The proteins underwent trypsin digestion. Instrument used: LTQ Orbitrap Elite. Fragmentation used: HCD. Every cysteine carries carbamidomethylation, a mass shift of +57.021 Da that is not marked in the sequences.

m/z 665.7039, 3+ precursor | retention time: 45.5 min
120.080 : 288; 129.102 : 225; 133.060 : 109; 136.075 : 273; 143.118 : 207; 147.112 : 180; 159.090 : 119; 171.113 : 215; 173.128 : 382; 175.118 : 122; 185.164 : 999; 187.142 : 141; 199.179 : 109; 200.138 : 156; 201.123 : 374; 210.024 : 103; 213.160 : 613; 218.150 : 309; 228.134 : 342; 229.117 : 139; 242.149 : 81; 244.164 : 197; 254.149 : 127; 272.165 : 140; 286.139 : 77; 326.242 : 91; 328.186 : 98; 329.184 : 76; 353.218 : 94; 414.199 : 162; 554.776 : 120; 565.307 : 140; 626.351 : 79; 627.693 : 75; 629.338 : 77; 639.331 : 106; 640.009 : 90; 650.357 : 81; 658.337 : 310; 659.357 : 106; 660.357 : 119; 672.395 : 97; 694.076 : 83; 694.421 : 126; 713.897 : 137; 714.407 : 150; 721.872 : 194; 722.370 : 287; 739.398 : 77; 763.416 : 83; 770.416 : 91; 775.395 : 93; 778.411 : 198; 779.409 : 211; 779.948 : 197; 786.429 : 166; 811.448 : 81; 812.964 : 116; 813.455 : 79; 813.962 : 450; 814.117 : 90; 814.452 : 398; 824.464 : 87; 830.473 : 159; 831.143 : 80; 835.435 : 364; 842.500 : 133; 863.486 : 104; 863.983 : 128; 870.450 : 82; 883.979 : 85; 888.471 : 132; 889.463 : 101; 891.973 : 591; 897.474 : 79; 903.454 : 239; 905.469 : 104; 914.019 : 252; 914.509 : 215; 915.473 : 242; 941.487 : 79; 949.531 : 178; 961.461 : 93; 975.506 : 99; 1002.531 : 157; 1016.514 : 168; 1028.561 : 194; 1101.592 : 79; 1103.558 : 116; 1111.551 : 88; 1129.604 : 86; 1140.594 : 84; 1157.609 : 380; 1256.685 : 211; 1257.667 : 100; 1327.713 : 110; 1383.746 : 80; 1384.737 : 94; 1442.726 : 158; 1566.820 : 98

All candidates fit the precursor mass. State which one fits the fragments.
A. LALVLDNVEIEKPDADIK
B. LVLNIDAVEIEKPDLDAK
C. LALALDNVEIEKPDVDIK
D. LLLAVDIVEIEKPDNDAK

Answer: B
b and y ions matched to peaks: 7 for A, 16 for B, 2 for C and 2 for D.

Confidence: high
Annotation:
129.102 → y1-H2O
147.112 → y1
185.164 → a2
200.138 → y2-H2O
201.123 → y2-NH3
213.160 → b2
218.150 → y2
286.139 → int(DAV)
326.242 → b3
414.199 → int(NIDA)
658.337 → y6
721.872 → y13(2+)
722.370 → y13(2+) 13C
778.411 → y14(2+)
786.429 → y7
835.435 → y15(2+)
891.973 → y16(2+)
897.474 → y8-H2O
915.473 → y8
949.531 → b9-H2O
1028.561 → y9
1140.594 → y10-NH3
1157.609 → y10
1256.685 → y11
1327.713 → y12
1442.726 → y13